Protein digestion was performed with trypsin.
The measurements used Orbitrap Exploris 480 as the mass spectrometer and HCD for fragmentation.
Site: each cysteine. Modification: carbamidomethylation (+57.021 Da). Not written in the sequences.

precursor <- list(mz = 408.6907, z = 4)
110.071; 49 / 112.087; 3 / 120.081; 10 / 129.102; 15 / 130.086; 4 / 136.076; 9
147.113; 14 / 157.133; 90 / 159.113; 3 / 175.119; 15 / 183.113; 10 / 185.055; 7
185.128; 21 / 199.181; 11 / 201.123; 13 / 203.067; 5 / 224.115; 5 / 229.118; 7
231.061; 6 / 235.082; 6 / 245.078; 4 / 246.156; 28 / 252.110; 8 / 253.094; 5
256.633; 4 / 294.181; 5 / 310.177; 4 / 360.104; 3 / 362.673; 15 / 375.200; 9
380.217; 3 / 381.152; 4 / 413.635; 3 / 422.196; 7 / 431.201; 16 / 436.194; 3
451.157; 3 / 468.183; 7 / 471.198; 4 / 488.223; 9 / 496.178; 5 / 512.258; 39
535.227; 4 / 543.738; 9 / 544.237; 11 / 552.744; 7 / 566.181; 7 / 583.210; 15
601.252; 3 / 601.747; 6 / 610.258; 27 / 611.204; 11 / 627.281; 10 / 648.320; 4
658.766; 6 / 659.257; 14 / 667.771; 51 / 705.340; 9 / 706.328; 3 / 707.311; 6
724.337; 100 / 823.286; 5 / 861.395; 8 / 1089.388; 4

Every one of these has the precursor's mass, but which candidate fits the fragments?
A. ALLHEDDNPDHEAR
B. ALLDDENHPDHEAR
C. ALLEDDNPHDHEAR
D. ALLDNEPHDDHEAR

B, namely ALLDDENHPDHEAR. Number of matched b and y ions: 10 for A, 15 for B, 11 for C and 9 for D.

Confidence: confident
Peaks accounted for: immonium H 110.07, immonium R-NH3 112.09, a2 157.13, y1 175.12, b2 185.13, int(LD-CO) 201.12, int(DD-CO) 203.07, int(NH-CO) 224.12, int(LD) 229.12, int(DD) 231.06, int(DE) 245.08, y2 246.16, int(NH) 252.11, int(DH) 253.09, y4++ 256.63, int(DDE) 360.10, y6++ 362.67, y3 375.20, int(ENH) 381.15, y7-H2O++ 422.20, y7++ 431.20, y8++ 488.22, int(DENH) 496.18, y4 512.26, y9-H2O++ 543.74, y9-H2O++ isotope 544.24, y9++ 552.74, y10-H2O++ 601.25, y10-NH3++ 601.75, y10++ 610.26, y5 627.28, y11-H2O++ 658.77, y11-NH3++ 659.26, y11++ 667.77, y6-H2O 706.33, y6-NH3 707.31, y6 724.34, y7 861.40